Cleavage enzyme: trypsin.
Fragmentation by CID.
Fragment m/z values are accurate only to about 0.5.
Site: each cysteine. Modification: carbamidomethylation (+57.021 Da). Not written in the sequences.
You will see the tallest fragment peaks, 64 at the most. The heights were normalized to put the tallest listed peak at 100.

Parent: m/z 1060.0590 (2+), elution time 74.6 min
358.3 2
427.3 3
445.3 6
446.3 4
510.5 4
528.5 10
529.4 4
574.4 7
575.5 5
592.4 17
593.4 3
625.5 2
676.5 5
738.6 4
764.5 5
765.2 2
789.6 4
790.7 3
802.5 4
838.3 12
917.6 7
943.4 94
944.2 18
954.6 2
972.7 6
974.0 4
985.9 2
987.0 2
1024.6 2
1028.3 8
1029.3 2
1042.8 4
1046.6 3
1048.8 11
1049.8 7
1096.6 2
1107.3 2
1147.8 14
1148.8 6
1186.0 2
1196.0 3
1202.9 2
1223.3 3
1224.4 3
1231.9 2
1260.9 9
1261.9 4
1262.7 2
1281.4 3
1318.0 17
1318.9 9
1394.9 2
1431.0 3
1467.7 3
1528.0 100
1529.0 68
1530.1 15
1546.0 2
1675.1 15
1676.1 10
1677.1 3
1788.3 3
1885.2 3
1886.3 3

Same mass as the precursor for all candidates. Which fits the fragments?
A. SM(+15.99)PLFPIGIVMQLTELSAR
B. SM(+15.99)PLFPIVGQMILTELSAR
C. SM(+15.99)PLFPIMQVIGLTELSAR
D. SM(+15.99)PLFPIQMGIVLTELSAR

A (SM(+15.99)PLFPIGIVMQLTELSAR). Tally of matched b and y ions: 23 for A, 16 for B, 18 for C and 18 for D.

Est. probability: 99%
Peak assignments: b4-H2O = 427.3; b4 = 445.3; y5 = 575.5; b5 = 592.4; b5 iso1 = 593.4; y6 = 676.5; y7 = 789.6; b7 = 802.5; y15++ = 838.3; y8 = 917.6; y17++ = 943.4; b9-H2O = 954.6; b9 = 972.7; y9 = 1048.8; y9 iso1 = 1049.8; y10 = 1147.8; y10 iso1 = 1148.8; b11 = 1202.9; y11 = 1260.9; y11 iso1 = 1261.9; y12 = 1318.0; y12 iso1 = 1318.9; y13 = 1431.0; y14 = 1528.0; y14 iso1 = 1529.0; y15 = 1675.1; y15 iso1 = 1676.1; y16 = 1788.3; y17 = 1885.2; y17 iso1 = 1886.3